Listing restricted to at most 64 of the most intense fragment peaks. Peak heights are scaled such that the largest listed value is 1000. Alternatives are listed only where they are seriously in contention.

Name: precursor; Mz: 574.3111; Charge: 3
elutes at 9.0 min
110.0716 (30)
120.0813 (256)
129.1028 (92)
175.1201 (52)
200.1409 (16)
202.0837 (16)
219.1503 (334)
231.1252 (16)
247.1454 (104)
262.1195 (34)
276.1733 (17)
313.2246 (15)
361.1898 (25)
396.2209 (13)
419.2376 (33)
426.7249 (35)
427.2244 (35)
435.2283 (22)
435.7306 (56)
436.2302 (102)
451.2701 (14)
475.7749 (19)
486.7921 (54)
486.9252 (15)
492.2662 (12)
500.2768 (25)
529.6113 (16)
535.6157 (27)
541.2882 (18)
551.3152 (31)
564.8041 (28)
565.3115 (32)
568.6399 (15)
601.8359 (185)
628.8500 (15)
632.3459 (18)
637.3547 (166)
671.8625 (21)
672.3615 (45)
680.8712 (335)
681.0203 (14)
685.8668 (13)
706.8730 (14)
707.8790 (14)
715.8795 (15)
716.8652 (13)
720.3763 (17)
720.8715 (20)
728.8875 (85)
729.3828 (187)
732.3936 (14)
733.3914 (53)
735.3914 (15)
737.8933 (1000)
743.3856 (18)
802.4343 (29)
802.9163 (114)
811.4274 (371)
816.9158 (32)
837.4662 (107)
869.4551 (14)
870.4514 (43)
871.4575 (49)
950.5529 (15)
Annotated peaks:
737.8933  y14^2
811.4274  y15^2
680.8712  y13^2
219.1503  a2
120.0813  immonium F
729.3828  y14-NH3^2
601.8359  y11^2
637.3547  y12^2
802.9163  y15-NH3^2
247.1454  b2
728.8875  y14-H2O^2
486.7921  y9^2
175.1201  y1
672.3615  y13-NH3^2
262.1195  int. FN
551.3152  y10^2
361.1898  b3
671.8625  y13-H2O^2
541.2882  y15^3
202.0837  int. NS
568.6399  precursor-NH3^3
451.2701  y8^2
492.2662  y14^3
Candidates:
1. VFNSATEAVKQGGTRR [99%]
Modified residues: none
Chemical formula: C72H121N25O24
Monoisotopic mass: 1719.9016 Da
Precursor mass error: +5.7 ppm
Bond coverage: 9 of 15
Taxon: Acididesulfobacillus acetoxydans
Neutral mass: 1719.911 Da
Residues the ladder does not order: V9-R15

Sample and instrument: Species sampled: Acididesulfobacillus acetoxydans. The sample: strain: DSM 29876; material: cells; medium: anoxic basal medium with glycerol and yeast extract; time: mid-exponential phase; treatment: sulfate as electron acceptor (20 mM sulfate). The sample was digested using trypsin. Instrument and fragmentation method: Orbitrap Exploris 480, HCD.